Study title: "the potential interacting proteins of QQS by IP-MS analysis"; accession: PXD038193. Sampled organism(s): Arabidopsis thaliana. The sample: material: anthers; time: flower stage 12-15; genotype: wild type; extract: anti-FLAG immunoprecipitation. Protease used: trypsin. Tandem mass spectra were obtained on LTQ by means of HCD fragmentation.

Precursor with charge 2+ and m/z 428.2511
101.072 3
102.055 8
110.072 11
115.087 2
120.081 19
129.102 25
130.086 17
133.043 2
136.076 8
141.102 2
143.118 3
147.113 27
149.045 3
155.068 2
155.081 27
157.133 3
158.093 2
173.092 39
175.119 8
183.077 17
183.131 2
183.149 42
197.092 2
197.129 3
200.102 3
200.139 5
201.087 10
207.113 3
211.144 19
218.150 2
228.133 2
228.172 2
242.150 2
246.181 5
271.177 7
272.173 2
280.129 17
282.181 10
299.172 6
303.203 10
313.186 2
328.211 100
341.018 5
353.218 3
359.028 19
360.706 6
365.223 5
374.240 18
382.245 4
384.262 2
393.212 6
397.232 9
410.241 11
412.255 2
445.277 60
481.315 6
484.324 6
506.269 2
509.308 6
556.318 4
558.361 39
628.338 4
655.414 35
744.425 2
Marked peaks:
y1	147.113
y2	246.181
y3	303.203
y4	374.240
y5	445.277
y6	558.361
y7	655.414
y7²⁺	328.211
b2	201.087
y1-H2O	129.102
y1-NH3	130.086
y2-H2O	228.172
b2-H2O	183.077
b3-H2O	280.129
b4-H2O	393.212
a1	102.055
a2	173.092
internal-PL-CO	183.149
internal-AAG	200.102
internal-PL	211.144
internal-AGV	228.133
internal-APL	282.181
internal-AAGV	299.172
internal-LAAG	313.186
internal-APLA	353.218
internal-PLAAG	410.241
internal-PLAAGV	509.308
Best candidate: EAPLAAGVK - secure
Mods: none
Monoisotopic mass: 854.4862 Da
Share of listed intensity explained: 73%
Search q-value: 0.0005
Precursor neutral mass: 854.488 Da